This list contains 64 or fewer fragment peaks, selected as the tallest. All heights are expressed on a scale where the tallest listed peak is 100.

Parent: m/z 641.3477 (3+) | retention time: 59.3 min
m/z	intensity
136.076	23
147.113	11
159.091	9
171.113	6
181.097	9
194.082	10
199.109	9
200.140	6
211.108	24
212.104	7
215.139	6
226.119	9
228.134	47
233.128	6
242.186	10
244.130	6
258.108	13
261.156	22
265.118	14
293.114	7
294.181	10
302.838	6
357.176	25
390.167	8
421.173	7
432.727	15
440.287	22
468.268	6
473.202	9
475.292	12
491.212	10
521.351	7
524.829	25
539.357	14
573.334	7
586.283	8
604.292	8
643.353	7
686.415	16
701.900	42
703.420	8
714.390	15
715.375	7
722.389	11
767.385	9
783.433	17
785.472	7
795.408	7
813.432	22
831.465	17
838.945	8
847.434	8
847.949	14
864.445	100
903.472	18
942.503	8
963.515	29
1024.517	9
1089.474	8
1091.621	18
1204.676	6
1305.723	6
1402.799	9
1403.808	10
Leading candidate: VQEYPTLKVPYETLNK (99%)
PTMs: none
Mass error: +0.8 ppm
Bonds covered: 10 of 15
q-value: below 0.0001
Protein match: E3 ubiquitin-protein transferase MAEA (Maea, Q4VC33)
Residues: 16-31
Organism: Mus musculus
Precursor neutral mass: 1921.021 Da
Order taken from the database: V1-Q2, P5-L7, Y11-E12, T13-L14
Peak labels: 136.076 [Y immonium] | 147.113 [y1] | 171.113 [int PT-28] | 181.097 [int PT-18] | 199.109 [int PT] | 200.140 [a2] | 211.108 [b2-17] | 215.139 [int TL] | 228.134 [b2] | 242.186 [int LK] | 244.130 [y2-17] | 258.108 [int QE] | 261.156 [y2] | 265.118 [int EY-28] | 293.114 [int EY] | 357.176 [b3] | 390.167 [int EYP] | 421.173 [int QEY] | 432.727 [y7^2] | 440.287 [int PTLK] | 475.292 [y4] | 491.212 [int EYPT] | 539.357 [int PTLKV] | 701.900 [y12^2] | 715.375 [b12-18^2] | 767.385 [y6] | 783.433 [y13^2] | 838.945 [y14-18^2] | 847.949 [y14^2] | 864.445 [y7] | 903.472 [y15-17^2] | 942.503 [b8-17] | 963.515 [y8] | 1091.621 [y9] | 1402.799 [y12] | 1403.808 [y12 13C]

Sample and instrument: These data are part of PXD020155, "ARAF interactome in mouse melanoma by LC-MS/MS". The sample under study is from Mus musculus. Digestion protease: trypsin. MS/MS on Q Exactive HF-X, fragmentation by HCD.